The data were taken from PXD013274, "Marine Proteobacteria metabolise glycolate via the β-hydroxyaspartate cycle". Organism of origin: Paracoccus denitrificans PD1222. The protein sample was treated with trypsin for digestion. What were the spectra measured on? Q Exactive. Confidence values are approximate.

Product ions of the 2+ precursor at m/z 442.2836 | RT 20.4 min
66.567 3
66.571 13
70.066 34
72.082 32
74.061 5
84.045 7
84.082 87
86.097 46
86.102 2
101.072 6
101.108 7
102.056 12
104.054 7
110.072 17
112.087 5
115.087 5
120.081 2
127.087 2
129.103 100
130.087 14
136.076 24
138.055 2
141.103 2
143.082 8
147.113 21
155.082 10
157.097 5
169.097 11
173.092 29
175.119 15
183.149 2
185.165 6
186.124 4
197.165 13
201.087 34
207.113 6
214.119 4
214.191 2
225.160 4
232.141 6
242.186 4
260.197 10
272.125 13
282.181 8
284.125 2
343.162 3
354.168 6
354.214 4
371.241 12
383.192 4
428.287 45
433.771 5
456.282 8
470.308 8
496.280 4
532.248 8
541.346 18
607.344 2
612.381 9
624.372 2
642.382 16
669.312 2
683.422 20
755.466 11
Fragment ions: y_1 +K = 147.113, y_2 +I = 260.197, y_4 +PA = 428.287, y_6 +VD = 642.382, y_7 +I = 755.466, b_2 +KI = 242.186, b_4 +VD = 456.282, b_6 +PA = 624.372, y_1-H2O = 129.103, y_1-NH3 = 130.087, b_2-NH3 = 225.160, b_6-NH3 = 607.344, a_1 = 101.108, a_2 = 214.191, precursor-NH3++ = 433.771, internal PAI = 282.181, internal DPA = 284.125, internal VDPA = 383.192, Imm-P = 70.066, Imm-V = 72.082, Imm-K-NH3 = 84.082, Imm-L/I = 86.097
Peptide: KIVDPAIK (prob. 99%)
Modifications: none
Explained intensity: 55%
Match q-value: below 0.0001
Order not shown by the fragments: V3-D4, P5-A6